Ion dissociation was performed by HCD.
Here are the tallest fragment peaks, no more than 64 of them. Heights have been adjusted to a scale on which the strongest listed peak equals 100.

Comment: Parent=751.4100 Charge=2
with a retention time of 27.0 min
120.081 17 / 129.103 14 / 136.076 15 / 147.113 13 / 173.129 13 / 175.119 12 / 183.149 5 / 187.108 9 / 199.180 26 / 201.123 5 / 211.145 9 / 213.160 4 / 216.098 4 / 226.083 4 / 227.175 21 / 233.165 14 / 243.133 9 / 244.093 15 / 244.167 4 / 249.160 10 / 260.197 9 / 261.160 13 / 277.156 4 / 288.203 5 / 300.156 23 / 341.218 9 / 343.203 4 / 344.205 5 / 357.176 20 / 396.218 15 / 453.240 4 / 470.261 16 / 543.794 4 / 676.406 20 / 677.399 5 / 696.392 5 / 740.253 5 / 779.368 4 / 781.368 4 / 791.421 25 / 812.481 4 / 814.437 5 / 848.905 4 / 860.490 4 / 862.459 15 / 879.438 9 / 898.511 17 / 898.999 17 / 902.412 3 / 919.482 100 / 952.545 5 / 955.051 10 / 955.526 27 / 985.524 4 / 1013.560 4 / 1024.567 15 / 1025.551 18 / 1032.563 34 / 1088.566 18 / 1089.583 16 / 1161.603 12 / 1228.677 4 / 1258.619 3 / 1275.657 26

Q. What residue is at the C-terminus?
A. Residue: arginine (R).

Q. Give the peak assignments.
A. {"175.119": "y1 +R", "288.203": "y2 +L", "676.406": "y6", "791.421": "y7 +D", "396.218": "y7^2", "862.459": "y8 +A", "919.482": "y9 +G", "1032.563": "y10 +L", "1161.603": "y11 +Q(+0.98)", "1275.657": "y12 +N", "227.175": "b2 +IL", "341.218": "b3 +N", "470.261": "b4 +Q(+0.98)", "1258.619": "y12-NH3", "453.240": "b4-NH3", "199.180": "a2", "173.129": "int. SL-CO", "201.123": "int. SL", "216.098": "int. NQ(+0.98)-CO", "243.133": "int. Q(+0.98)L", "244.093": "int. NQ(+0.98)", "300.156": "int. Q(+0.98)LG", "357.176": "int. LNQ(+0.98)"}

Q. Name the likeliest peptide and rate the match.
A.
  ILNQ(+0.98)LGADSLTSLR | 0.90